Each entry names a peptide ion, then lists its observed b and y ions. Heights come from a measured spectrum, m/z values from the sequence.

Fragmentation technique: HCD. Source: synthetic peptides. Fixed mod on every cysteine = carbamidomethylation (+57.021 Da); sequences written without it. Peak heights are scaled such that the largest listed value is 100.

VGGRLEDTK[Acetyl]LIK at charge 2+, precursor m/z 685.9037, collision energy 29
147.113; 62 "y1"
260.197; 41 "y2"
370.220; 3 "b4"
373.281; 13 "y3"
499.767; 59 "b9 2+"
543.386; 3 "y4"
556.309; 32 "b10 2+"
607.859; 6 "y10 2+"
612.346; 12 "b6"
612.851; 3 "b11 2+"
644.434; 49 "y5"
727.373; 65 "b7"
759.461; 10 "y6"
828.421; 11 "b8"
998.527; 61 "b9"
1001.588; 20 "y8"
1111.611; 100 "b10"
1224.695; 60 "b11"

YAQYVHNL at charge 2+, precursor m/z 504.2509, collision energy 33
132.102; 4 "y1"
235.108; 35 "b2"
246.145; 12 "y2"
363.166; 22 "b3"
381.682; 1 "b6 2+"
383.204; 100 "y3"
482.272; 26 "y4"
526.230; 2 "b4"
645.336; 30 "y5"
762.357; 1 "b6"
773.394; 17 "y6"
844.431; 28 "y7"

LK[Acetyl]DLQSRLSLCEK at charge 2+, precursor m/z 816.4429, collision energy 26
147.113; 26 "y1"
276.155; 24 "y2"
284.197; 73 "b2"
399.224; 38 "b3"
436.186; 43 "y3"
549.270; 23 "y4"
617.335; 70 "y10 2+"
674.848; 37 "y11 2+"
759.901; 67 "y12 2+"
992.519; 26 "y8"
1083.616; 24 "b9"
1120.578; 34 "y9"
1196.700; 100 "b10"
1233.662; 28 "y10"
1348.689; 100 "y11"
1356.730; 34 "b11"
1485.773; 36 "b12"

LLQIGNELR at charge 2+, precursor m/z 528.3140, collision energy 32
175.119; 11 "y1"
227.175; 29 "b2"
288.203; 17 "y2"
294.659; 2 "y5 2+"
355.234; 33 "b3"
415.230; 5 "y7 2+"
417.246; 6 "y3"
468.318; 2 "b4"
471.772; 3 "y8 2+"
531.289; 8 "y4"
588.310; 100 "y5"
701.394; 93 "y6"
829.453; 91 "y7"
942.537; 9 "y8"

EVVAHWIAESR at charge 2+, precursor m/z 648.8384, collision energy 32
175.119; 7 "y1"
229.118; 38 "b2"
262.151; 34 "y2"
328.187; 17 "b3"
391.194; 5 "y3"
399.224; 4 "b4"
449.730; 50 "y7 2+"
462.231; 23 "y4"
485.249; 18 "y8 2+"
518.267; 9 "b9 2+"
534.783; 21 "y9 2+"
536.283; 13 "b5"
575.315; 46 "y5"
584.317; 8 "y10 2+"
722.362; 8 "b6"
761.394; 100 "y6"
835.446; 4 "b7"
898.453; 56 "y7"
906.483; 1 "b8"
969.490; 44 "y8"
1035.526; 2 "b9"
1068.558; 20 "y9"

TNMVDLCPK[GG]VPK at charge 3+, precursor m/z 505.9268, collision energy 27
147.113; 6 "y1"
216.098; 21 "b2"
244.166; 19 "y2"
341.716; 20 "y5 2+"
343.234; 5 "y3"
347.138; 9 "b3"
421.731; 10 "y6 2+"
446.207; 4 "b4"
478.273; 2 "y7 2+"
535.787; 5 "y8 2+"
561.234; 22 "b5"
585.372; 3 "y4"
650.841; 6 "y10 2+"
674.318; 12 "b6"
682.425; 100 "y5"
842.455; 12 "y6"
955.539; 3 "y7"
1070.566; 9 "y8"

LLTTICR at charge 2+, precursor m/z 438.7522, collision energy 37
175.119; 21 "y1"
227.175; 14 "b2"
335.150; 13 "y2"
448.234; 19 "y3"
549.281; 29 "y4"
650.329; 100 "y5"
763.413; 16 "y6"

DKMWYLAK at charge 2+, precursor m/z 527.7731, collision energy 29
147.113; 27 "y1"
218.150; 25 "y2"
244.129; 30 "b2"
331.234; 14 "y3"
375.170; 10 "b3"
470.260; 32 "y7 2+"
494.297; 26 "y4"
561.249; 3 "b4"
680.377; 47 "y5"
724.312; 6 "b5"
811.417; 100 "y6"
837.396; 5 "b6"
908.433; 5 "b7"
939.512; 1 "y7"

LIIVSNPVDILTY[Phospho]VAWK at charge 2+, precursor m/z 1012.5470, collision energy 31
147.113; 4 "y1"
227.175; 100 "b2"
333.192; 13 "y2"
340.259; 66 "b3"
404.229; 9 "y3"
439.328; 14 "b4"
503.298; 9 "y4"
692.849; 14 "y11 2+"
746.327; 13 "y5"
847.375; 33 "y6"
960.459; 36 "y7"
1073.543; 24 "y8"
1188.570; 25 "y9"
1287.638; 8 "y10"
1384.691; 87 "y11"
1498.734; 16 "y12"
1585.766; 25 "y13"
1684.835; 9 "y14"